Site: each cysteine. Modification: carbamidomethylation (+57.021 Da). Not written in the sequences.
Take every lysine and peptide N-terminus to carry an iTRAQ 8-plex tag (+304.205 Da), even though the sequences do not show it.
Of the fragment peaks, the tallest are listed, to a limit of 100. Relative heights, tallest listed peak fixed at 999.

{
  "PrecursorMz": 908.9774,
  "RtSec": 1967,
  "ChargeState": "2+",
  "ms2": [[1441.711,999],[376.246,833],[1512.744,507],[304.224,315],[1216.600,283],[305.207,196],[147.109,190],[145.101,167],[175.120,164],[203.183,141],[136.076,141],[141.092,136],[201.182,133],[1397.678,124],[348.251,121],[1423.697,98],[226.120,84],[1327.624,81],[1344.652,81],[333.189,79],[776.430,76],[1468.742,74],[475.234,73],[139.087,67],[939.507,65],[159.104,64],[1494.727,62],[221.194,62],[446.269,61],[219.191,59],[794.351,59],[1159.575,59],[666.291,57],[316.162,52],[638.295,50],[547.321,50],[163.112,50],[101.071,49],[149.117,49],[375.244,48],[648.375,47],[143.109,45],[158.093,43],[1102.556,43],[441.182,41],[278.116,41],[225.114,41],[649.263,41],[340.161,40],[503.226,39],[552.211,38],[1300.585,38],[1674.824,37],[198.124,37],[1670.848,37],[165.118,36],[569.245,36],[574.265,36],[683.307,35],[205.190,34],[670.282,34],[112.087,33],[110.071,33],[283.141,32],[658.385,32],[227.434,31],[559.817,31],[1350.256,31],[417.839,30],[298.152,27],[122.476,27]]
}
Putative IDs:
#1 APQGGYYQTTLGTR (0.99)
Mass error: -1.1 ppm; Bonds covered: 11 of 13; Stretches of unproven order: G12-T13
Fragment ions:
1441.711,y13
376.246,b1
1216.600,y11
175.120,y1
136.076,imm Y
348.251,a1
1423.697,y13-H2O
226.120,internal-PQ
1327.624,y12-NH3
1344.652,y12
333.189,y3
776.430,y7
446.269,y4
1159.575,y10
666.291,internal-PQGGYY
316.162,y3-NH3
547.321,y5
101.071,imm Q
648.375,y6
158.093,y1-NH3
1102.556,y9
441.182,internal-GGYY
278.116,internal-GGY
340.161,internal-PQGG
503.226,internal-PQGGY
198.124,internal-PQ-CO
112.087,imm R-NH3
283.141,internal-PQG
658.385,b4

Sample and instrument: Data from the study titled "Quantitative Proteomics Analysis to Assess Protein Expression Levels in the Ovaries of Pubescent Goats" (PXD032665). Biological source: Capra hircus. Peptides were produced with trypsin as the protease. Instrument used: Q Exactive HF.